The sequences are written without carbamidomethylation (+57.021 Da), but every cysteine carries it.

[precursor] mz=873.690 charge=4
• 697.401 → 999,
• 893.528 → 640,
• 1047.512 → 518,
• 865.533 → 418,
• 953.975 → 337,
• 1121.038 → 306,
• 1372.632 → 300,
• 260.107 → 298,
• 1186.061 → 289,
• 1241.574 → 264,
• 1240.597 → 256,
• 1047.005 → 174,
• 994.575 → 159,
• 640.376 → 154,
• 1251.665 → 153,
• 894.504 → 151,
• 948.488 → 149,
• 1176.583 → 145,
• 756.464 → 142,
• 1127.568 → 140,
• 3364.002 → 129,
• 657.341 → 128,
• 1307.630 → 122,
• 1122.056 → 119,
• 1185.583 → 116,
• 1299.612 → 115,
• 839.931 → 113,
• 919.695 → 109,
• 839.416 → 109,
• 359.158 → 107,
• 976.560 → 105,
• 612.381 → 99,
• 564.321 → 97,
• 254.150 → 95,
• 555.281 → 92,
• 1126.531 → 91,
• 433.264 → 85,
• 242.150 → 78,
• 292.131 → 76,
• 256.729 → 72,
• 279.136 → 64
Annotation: int. QL at 242.150, int. GPV at 254.150, int. TQE at 359.158, int. PVTQE at 555.281, a5 at 612.381, b5 at 640.376, b6 at 697.401, y14(2+) at 839.416, b8 at 893.528, y8 at 948.488, y16(2+) at 953.975, b9-H2O at 976.560, b9 at 994.575, y17(2+) at 1047.005, y17(2+) iso1 at 1047.512, y28(3+) at 1126.531, y20-NH3(2+) at 1240.597, b11 at 1251.665, y21(2+) at 1299.612, y11 at 1307.630
First choice: LREQLGPVTQEFWDNLEKETEGLRQEMSK selected as M+1
Match probability: 0.90
Mods: none; Formula: C151H240N42O51S; Share of listed intensity explained: 56%; Bonds covered: 11 of 28; Source protein: Apolipoprotein A-I (APOA1, P02647); Organism: Homo sapiens; Precursor neutral mass: 3490.731 Da (M+1 peak); Residues whose order the peaks leave open: R2-L5, P7-V8, Q10-E11, D14-N15, L16-K18, E19-E21, G22-K29

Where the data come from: The biological source of the sample is Homo sapiens. Sample conditions: material: colon mucosa biopsy (sigmoid); clinical group: ulcerative colitis (non-inflamed tissue); method: nanoLC C18, Q Exactive Plus, positive DDA, label-free. Enzymatic digestion was performed using trypsin. Fragmentation | HCD.